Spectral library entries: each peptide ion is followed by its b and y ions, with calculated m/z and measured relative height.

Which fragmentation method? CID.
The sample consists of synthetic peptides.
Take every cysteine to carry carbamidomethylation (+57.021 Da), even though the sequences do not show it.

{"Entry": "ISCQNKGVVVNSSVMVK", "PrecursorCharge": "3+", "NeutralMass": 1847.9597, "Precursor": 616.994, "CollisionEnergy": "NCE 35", "peak_list": [[189.114,1,"y3^2"],[201.123,4,"b2"],[246.181,3,"y2"],[282.165,1,"y5^2"],[361.154,1,"b3"],[366.179,1,"b6^2"],[377.222,7,"y3"],[382.702,2,"y7^2"],[394.690,2,"b7^2"],[432.236,15,"y8^2"],[444.224,16,"b8^2"],[476.290,7,"y4"],[481.771,15,"y9^2"],[489.213,5,"b4"],[493.758,57,"b9^2"],[531.305,5,"y10^2"],[543.292,36,"b10^2"],[559.816,4,"y11^2"],[563.322,17,"y5"],[600.314,34,"b11^2"],[603.255,4,"b5"],[643.830,8,"b12^2"],[650.354,31,"y6"],[680.884,9,"y13^2"],[687.346,4,"b13^2"],[731.350,14,"b6"],[736.880,7,"b14^2"],[744.914,10,"y14^2"],[764.397,100,"y7"],[788.372,7,"b7"],[802.400,10,"b15^2"],[824.929,38,"y15^2"],[851.934,8,"b16^2"],[863.466,59,"y8"],[868.445,27,"y16^2"],[887.440,37,"b8"],[962.534,32,"y9"],[986.509,29,"b9"],[1061.602,1,"y10"],[1085.577,3,"b10"],[1118.624,1,"y11"],[1199.620,1,"b11"],[1472.753,1,"b14"],[1603.793,1,"b15"]]}

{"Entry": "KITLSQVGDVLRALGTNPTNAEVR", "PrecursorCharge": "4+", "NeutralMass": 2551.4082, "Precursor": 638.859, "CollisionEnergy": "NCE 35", "peak_list": [[202.119,1,"y3^2"],[237.637,1,"y4^2"],[242.186,1,"b2"],[272.179,1,"b5^2"],[274.187,12,"y2"],[294.659,2,"y5^2"],[336.208,1,"b6^2"],[343.234,1,"b3"],[345.182,1,"y6^2"],[385.742,4,"b7^2"],[393.709,22,"y7^2"],[403.230,5,"y3"],[414.253,1,"b8^2"],[437.598,1,"b12^3"],[450.730,7,"y8^2"],[456.318,2,"b4"],[461.277,2,"b13^3"],[466.920,1,"y13^3"],[474.267,9,"y4"],[498.972,4,"b14^3"],[501.254,2,"y9^2"],[504.614,3,"y14^3"],[517.979,7,"b15^3"],[521.301,8,"b10^2"],[529.765,7,"y10^2"],[537.637,1,"y15^3"],[543.350,2,"b5"],[551.661,1,"b16^3"],[575.980,1,"y16^3"],[577.843,4,"b11^2"],[586.307,3,"y11^2"],[588.310,38,"y5"],[589.676,15,"b17^3"],[622.027,9,"b18^3"],[628.010,3,"y18^3"],[655.709,20,"b19^3"],[655.893,20,"b12^2"],[671.409,7,"b6"],[689.358,7,"y6"],[691.412,12,"b13^2"],[693.723,6,"b20^3"],[699.706,9,"y20^3"],[717.402,5,"b21^3"],[737.401,2,"y21^3"],[747.954,68,"b14^2"],[756.418,6,"y14^2"],[770.477,6,"b7"],[771.084,3,"y22^3"],[776.464,18,"b15^2"],[786.410,20,"y7"],[793.439,3,"b23^3"],[805.952,2,"y15^2"],[826.988,25,"b16^2"],[827.499,25,"b8"],[863.466,3,"y16^2"],[884.010,100,"b17^2"],[891.977,3,"y17^2"],[900.453,3,"y8"],[932.536,3,"b18^2"],[941.511,1,"y18^2"],[942.525,6,"b9"],[983.060,3,"b19^2"],[1001.501,1,"y9"],[1005.540,1,"y19^2"],[1040.081,2,"b20^2"],[1041.594,2,"b10"],[1058.522,1,"y10"],[1075.600,1,"b21^2"],[1105.598,1,"y21^2"],[1140.121,1,"b22^2"],[1154.678,1,"b11"],[1156.122,1,"y22^2"],[1171.607,1,"y11"],[1189.656,1,"b23^2"],[1310.779,1,"b12"],[1381.816,1,"b13"],[1398.745,1,"y13"]]}

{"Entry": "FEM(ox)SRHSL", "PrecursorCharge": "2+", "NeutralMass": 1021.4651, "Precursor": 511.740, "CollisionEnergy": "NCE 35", "peak_list": [[219.134,15,"y2"],[277.118,19,"b2"],[300.167,1,"y5^2"],[334.147,1,"b5^2"],[356.193,11,"y3"],[373.684,38,"y6^2"],[402.677,27,"b6^2"],[424.154,8,"b3"],[438.206,18,"y7^2"],[446.193,100,"b7^2"],[599.326,20,"y5"],[667.287,13,"b5"],[746.361,32,"y6"],[804.346,24,"b6"],[875.404,1,"y7"],[891.378,1,"b7"]]}

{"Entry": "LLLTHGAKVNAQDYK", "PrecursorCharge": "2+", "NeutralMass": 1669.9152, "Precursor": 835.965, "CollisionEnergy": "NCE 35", "peak_list": [[310.176,48,"y2"],[340.259,3,"b3"],[419.209,5,"y7^2"],[425.203,18,"y3"],[441.307,11,"b4"],[467.298,2,"b9^2"],[518.775,5,"y9^2"],[524.319,18,"b10^2"],[547.285,6,"y10^2"],[553.262,7,"y4"],[578.366,14,"b5"],[615.815,56,"y11^2"],[624.299,22,"y5"],[635.388,24,"b6"],[666.339,50,"y12^2"],[681.380,42,"b13^2"],[706.425,43,"b7"],[722.881,51,"y13^2"],[738.342,34,"y6"],[762.912,47,"b14^2"],[779.423,15,"y14^2"],[933.588,11,"b9"],[965.505,29,"y8"],[1036.542,20,"y9"],[1047.631,8,"b10"],[1093.564,100,"y10"],[1118.668,25,"b11"],[1230.623,37,"y11"],[1246.727,16,"b12"],[1331.670,10,"y12"],[1361.754,83,"b13"],[1444.754,5,"y13"],[1524.817,7,"b14"]]}

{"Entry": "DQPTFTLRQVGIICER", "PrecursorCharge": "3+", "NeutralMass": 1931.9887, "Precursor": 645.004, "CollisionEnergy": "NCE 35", "peak_list": [[244.093,6,"b2"],[289.142,1,"y4^2"],[304.162,1,"y2"],[341.146,1,"b3"],[374.195,1,"y6^2"],[423.729,1,"y7^2"],[442.193,1,"b4"],[464.192,2,"y3"],[480.251,1,"b8^2"],[487.758,1,"y8^2"],[544.280,2,"b9^2"],[565.809,1,"y9^2"],[577.276,3,"y4"],[589.262,1,"b5"],[593.814,8,"b10^2"],[622.325,4,"b11^2"],[622.351,4,"y10^2"],[672.874,3,"y11^2"],[678.867,4,"b12^2"],[690.309,1,"b6"],[690.360,1,"y5"],[735.409,2,"b13^2"],[746.409,2,"y12^2"],[747.382,9,"y6"],[796.932,2,"y13^2"],[803.393,1,"b7"],[815.424,1,"b14^2"],[845.459,100,"y14^2"],[846.450,20,"y7"],[879.946,1,"b15^2"],[909.488,1,"y15^2"],[959.495,1,"b8"],[974.509,1,"y8"],[1087.553,1,"b9"],[1130.610,1,"y9"],[1186.621,1,"b10"],[1243.643,1,"b11"],[1243.694,1,"y10"],[1356.727,1,"b12"]]}

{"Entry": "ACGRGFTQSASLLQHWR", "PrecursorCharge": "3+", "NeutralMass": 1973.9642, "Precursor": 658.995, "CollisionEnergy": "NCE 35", "peak_list": [[223.102,1,"b4^2"],[232.075,1,"b2"],[249.632,4,"y3^2"],[289.096,2,"b3"],[325.147,2,"b6^2"],[361.198,43,"y2"],[370.204,11,"y5^2"],[375.671,5,"b7^2"],[426.746,10,"y6^2"],[439.701,5,"b8^2"],[445.198,7,"b4"],[470.262,16,"y7^2"],[483.217,8,"b9^2"],[498.257,49,"y3"],[502.219,8,"b5"],[505.780,10,"y8^2"],[518.735,10,"b10^2"],[549.296,15,"y9^2"],[562.251,19,"b11^2"],[613.325,18,"y10^2"],[618.793,15,"b12^2"],[626.316,100,"y4"],[675.335,11,"b13^2"],[737.383,5,"y12^2"],[739.364,83,"b14^2"],[739.400,83,"y5"],[750.335,12,"b7"],[765.894,10,"y13^2"],[807.894,49,"b15^2"],[843.945,4,"y14^2"],[852.484,30,"y6"],[872.456,15,"y15^2"],[878.394,20,"b8"],[900.934,18,"b16^2"],[939.516,50,"y7"],[952.471,6,"y16^2"],[965.426,11,"b9"],[1010.553,13,"y8"],[1036.463,16,"b10"],[1097.585,13,"y9"],[1123.495,10,"b11"],[1225.644,2,"y10"],[1236.579,6,"b12"],[1326.691,1,"y11"],[1349.663,6,"b13"],[1477.722,5,"b14"],[1530.781,1,"y13"]]}